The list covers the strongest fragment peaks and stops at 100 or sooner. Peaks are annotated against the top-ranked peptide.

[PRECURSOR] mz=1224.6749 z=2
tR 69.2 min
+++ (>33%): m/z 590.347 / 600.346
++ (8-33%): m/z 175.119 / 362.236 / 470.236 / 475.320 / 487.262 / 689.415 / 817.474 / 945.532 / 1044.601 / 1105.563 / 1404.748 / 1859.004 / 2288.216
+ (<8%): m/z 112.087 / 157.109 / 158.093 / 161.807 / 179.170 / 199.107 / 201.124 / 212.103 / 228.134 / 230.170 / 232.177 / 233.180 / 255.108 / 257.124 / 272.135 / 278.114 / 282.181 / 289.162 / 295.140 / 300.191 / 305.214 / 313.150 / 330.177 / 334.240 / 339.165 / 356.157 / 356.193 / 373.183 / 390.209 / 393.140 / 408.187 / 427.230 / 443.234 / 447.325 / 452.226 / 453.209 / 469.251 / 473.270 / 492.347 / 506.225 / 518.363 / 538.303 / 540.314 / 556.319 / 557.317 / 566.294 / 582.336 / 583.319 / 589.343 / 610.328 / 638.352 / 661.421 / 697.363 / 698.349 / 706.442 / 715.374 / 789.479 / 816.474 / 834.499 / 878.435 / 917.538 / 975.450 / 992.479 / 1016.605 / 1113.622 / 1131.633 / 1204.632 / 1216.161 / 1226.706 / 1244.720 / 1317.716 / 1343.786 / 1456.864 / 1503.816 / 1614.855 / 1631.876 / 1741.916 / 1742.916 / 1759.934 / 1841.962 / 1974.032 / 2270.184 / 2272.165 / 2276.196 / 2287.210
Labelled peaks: y1 175.119; y2 289.162; y3 390.209; y4 487.262; y5 600.346; y6 715.374; y7 878.435; y8 992.479; y9 1105.563; y10 1204.632; y11 1317.716; y12 1404.748; y13 1503.816; y14 1631.876; y15 1759.934; y16 1859.004; y17 1974.032; b1 362.236; b2 475.320; b3 590.347; b4 689.415; b5 817.474; b6 945.532; b7 1044.601; b8 1131.633; b9 1244.720; b10 1343.786; b11 1456.864; y1-H2O 157.109; y1-NH3 158.093; y2-NH3 272.135; y3-NH3 373.183; y4-H2O 469.251; y4-NH3 470.236; y5-H2O 582.336; y5-NH3 583.319; y6-H2O 697.363; y6-NH3 698.349; y8-NH3 975.450; y14-NH3 1614.855; y15-H2O 1741.916; y15-NH3 1742.916; y16-NH3 1841.962; b8-H2O 1113.622; b9-H2O 1226.706; a1 334.240; a2 447.325; a4 661.421; a5 789.479; a6 917.538; a7 1016.605; p-NH3 2+ 1216.161; internal-PT 199.107; internal-SL 201.124; internal-VQ 228.134; internal-QQ 257.124; internal-NY 278.114; internal-VSL-H2O 282.181; internal-PTN-H2O 295.140; internal-VSL 300.191; internal-PTN 313.150; internal-VQQ 356.193; internal-NYD 393.140; internal-INYD 506.225; imm(R-NH3) 112.087; tag ion 305.214
Peptide matches:
1. [+304.2071]-GIDVQQVSLVINYDLPTNR (prob. 99%)
PTMs: a TMTpro tag on the N-terminus
Molecular formula: C102[13C]7H179N27[15N]2O34
Error: +0.3 ppm
Backbone bonds with an ion: 18 of 18
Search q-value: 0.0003
Observed mass: 2447.335 Da
Order taken from the database: none

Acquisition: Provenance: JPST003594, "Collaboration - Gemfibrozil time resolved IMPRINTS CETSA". The biological material was derived from Homo sapiens. Proteins were cut into peptides with trypsin. The peptide ions were fragmented by HCD; the mass spectrometer was Q Exactive.